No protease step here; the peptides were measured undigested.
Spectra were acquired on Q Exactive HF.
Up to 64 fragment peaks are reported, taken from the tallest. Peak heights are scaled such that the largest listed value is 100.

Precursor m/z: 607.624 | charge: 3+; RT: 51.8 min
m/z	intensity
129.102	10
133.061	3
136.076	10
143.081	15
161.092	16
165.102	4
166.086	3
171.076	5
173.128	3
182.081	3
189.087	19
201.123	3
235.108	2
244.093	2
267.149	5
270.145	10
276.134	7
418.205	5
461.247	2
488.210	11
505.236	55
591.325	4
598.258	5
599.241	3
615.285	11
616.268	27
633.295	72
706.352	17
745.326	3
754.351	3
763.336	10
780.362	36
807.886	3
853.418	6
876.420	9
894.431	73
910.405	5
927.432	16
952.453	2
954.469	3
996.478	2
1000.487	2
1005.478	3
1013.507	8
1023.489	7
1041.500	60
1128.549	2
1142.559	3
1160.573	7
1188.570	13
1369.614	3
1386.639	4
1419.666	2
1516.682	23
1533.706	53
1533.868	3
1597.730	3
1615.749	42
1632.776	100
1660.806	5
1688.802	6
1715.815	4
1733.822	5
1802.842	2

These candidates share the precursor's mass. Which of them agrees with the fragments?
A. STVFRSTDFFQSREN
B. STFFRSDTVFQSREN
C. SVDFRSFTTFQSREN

(A)

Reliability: 99%
Ions assigned: 133.061: y1, 418.205: y3, 505.236: y4, 633.295: y5, 780.362: y6, 927.432: y7, 1386.639: y11, 1533.706: y12, 1632.776: y13, 1733.822: y14, 189.087: b2, 591.325: b5, 894.431: b8, 1041.500: b9, 1188.570: b10, 1688.802: b14, 244.093: y2-H2O, 488.210: y4-NH3, 615.285: y5-H2O, 616.268: y5-NH3, 763.336: y6-NH3, 910.405: y7-NH3, 1369.614: y11-NH3, 1516.682: y12-NH3, 1615.749: y13-NH3, 807.886: y13-H2O++, 1715.815: y14-H2O, 171.076: b2-H2O, 270.145: b3-H2O, 876.420: b8-H2O, 1023.489: b9-H2O, 161.092: a2, 1013.507: a9, 1160.573: a10, 1660.806: a14, 173.128: int TV-CO, 201.123: int TV, 276.134: int FQ